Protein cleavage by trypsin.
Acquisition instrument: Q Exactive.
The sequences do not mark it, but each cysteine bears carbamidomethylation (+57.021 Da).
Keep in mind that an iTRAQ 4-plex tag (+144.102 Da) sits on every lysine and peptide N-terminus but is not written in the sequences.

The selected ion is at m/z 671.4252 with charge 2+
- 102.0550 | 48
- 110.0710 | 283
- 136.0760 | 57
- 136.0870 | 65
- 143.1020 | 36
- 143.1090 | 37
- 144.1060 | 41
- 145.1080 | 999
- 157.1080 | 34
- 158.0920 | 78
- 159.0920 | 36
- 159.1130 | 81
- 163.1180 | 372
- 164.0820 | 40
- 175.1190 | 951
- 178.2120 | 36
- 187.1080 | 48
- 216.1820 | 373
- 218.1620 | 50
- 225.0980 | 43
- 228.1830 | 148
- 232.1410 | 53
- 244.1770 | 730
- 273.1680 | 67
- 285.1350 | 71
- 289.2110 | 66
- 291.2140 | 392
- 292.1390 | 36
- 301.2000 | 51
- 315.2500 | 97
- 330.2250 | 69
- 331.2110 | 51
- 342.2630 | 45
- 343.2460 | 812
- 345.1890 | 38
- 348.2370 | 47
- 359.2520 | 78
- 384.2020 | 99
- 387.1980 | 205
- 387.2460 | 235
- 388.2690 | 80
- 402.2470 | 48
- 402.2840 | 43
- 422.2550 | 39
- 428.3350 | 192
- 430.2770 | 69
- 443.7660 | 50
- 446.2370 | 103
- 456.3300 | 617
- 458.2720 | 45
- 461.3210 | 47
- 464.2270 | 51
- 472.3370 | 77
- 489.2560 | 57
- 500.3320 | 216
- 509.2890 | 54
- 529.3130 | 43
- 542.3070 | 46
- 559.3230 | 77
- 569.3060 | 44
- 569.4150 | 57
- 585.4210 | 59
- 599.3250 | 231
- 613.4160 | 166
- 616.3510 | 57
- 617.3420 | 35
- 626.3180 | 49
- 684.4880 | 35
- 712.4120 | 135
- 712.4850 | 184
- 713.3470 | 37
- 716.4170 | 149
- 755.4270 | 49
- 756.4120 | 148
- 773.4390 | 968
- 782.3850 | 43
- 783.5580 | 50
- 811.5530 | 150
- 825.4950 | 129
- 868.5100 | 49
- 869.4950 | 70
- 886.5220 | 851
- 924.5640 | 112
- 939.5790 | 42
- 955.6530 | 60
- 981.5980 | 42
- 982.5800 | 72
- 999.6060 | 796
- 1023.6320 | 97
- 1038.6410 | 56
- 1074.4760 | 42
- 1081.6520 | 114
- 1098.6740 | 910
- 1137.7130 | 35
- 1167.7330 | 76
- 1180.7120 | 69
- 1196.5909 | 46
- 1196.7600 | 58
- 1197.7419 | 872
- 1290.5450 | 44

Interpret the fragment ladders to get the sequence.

The precursor appears at m/z 671.4252 with charge 2+; its neutral mass is 1340.836 Da.

The y series is read from the C-terminus and starts from water plus a proton (19.018):
y1 175.1190: +156.1012 = R
y3 387.1980: +212.0790 = possibly D + P
y5 716.4170: +329.2190 = possibly G + K(+144.10)
y6 773.4390: +57.0220 = G
y7 886.5220: +113.0830 = L/I
y8 999.6060: +113.0840 = L/I
y9 1098.6740: +99.0680 = V
MH+ - last y ion: 243.17 = V with the terminal +144.10

b fragments, read from the N-terminus, starting with one proton (1.007):
b1 244.1770: +243.1697 = V with the terminal +144.10
b2 343.2460: +99.0690 = V
b3 456.3300: +113.0840 = L/I
b4 569.4150: +113.0850 = L/I
b(n) 955.6530: +386.2380 = possibly K(+144.10) + N
b(n) 1167.7330: +212.0800 = possibly D + P
The last b ion falls 156.10 short of MH+ minus water, which corresponds to R

Putting the steps together: VVLLG<329.2190><212.0800>R. This is not a full sequence. Leu and Ile weigh the same, so both are written L.

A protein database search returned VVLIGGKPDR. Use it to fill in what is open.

329.2190 = GK(+144.10) (calculated 329.218)
212.0800 = PD (calculated 212.080)
Whole peptide: calculated 1340.838 Da, measured 1340.836.

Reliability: high, 99%
Matched peaks:
y1: 175.1190
y3: 387.1980
y5: 716.4170
y6: 773.4390
y7: 886.5220
y7^2+: 443.7660
y8: 999.6060
y9: 1098.6740
b1: 244.1770
b2: 343.2460
b3: 456.3300
b4: 569.4150
b7: 955.6530
b9: 1167.7330
y1-H2O: 157.1080
y1-NH3: 158.0920
y6-H2O: 755.4270
y6-NH3: 756.4120
y7-H2O: 868.5100
y7-NH3: 869.4950
y8-H2O: 981.5980
y8-NH3: 982.5800
y9-NH3: 1081.6520
a1: 216.1820
a2: 315.2500
a3: 428.3350
internal GK: 330.2250
internal GGK: 387.2460
internal IGGK: 500.3320
internal GKPD: 542.3070
cleaved tag: 145.1080